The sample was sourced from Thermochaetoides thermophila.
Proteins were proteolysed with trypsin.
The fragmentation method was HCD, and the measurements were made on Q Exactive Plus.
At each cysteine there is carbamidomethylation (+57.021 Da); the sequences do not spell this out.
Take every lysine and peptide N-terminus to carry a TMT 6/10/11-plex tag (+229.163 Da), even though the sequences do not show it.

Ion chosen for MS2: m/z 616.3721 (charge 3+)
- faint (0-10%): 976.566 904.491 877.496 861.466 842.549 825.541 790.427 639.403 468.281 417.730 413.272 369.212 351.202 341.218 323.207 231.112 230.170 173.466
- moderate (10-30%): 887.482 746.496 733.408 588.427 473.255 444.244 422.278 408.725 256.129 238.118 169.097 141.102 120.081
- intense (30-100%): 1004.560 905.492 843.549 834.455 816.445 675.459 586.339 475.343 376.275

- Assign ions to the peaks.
  376.28 = y1 +K, 475.34 = y2 +V, 588.43 = y3 +L, 675.46 = y4 +S, 746.50 = y5 +A, 843.55 = y6 +P, 422.28 = y6^2, 473.26 = b2 +QD, 586.34 = b3 +L, 733.41 = b4 +F, 834.46 = b5 +T, 905.49 = b6 +A, 1004.56 = b7 +V, 825.54 = y6-H2O, 413.27 = y6-H2O^2, 816.45 = b5-H2O, 887.48 = b6-H2O, 877.50 = a6, 976.57 = a7, 141.10 = PA-CO internal, 169.10 = PA internal, 238.12 = PAS-H2O internal, 256.13 = PAS internal, 369.21 = TAVP internal, 468.28 = PASLV internal, 120.08 = Imm-F, 230.17 = cleaved tag

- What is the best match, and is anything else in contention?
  {"QDLFTAVPASLVK": 0.99}